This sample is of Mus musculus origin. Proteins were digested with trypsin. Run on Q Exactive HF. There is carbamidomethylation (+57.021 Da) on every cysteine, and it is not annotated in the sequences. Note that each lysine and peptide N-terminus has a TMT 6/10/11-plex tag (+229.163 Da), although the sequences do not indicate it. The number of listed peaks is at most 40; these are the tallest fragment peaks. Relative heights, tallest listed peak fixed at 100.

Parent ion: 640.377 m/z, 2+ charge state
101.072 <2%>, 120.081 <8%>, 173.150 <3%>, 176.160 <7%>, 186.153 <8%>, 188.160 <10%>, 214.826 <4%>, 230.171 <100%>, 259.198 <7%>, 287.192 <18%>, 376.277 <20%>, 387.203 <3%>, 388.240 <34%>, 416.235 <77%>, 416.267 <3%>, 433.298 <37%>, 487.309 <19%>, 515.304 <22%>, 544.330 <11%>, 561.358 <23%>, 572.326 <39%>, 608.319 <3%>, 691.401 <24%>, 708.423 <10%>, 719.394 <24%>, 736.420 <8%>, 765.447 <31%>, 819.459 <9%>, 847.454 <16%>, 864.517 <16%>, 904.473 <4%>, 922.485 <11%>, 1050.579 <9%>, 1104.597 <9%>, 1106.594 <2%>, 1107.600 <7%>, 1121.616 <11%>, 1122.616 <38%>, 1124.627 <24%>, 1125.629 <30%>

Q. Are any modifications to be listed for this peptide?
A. No, none.

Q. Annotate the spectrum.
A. 376.277 = y1 | 433.298 = y2 | 561.358 = y3 | 708.423 = y4 | 765.447 = y5 | 864.517 = y6 | 287.192 = b1 | 416.235 = b2 | 515.304 = b3 | 572.326 = b4 | 719.394 = b5 | 847.454 = b6 | 904.473 = b7 | 544.330 = y3-17 | 691.401 = y4-17 | 259.198 = a1 | 388.240 = a2 | 487.309 = a3 | 819.459 = a6 | 101.072 = immonium Q | 120.081 = immonium F | 230.171 = intact tag

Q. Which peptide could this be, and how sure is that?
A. {"GEVGFQGK": 0.99}

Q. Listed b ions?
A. b1, b2, b3, b4, b5, b6 and b7.

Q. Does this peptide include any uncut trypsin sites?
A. No missed sites.

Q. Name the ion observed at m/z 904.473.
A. The ion b7 accounts for m/z 904.473: the first 7 residues (GEVGFQG), charge 1+.

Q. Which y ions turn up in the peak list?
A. y1, y2, y3, y4, y5 and y6.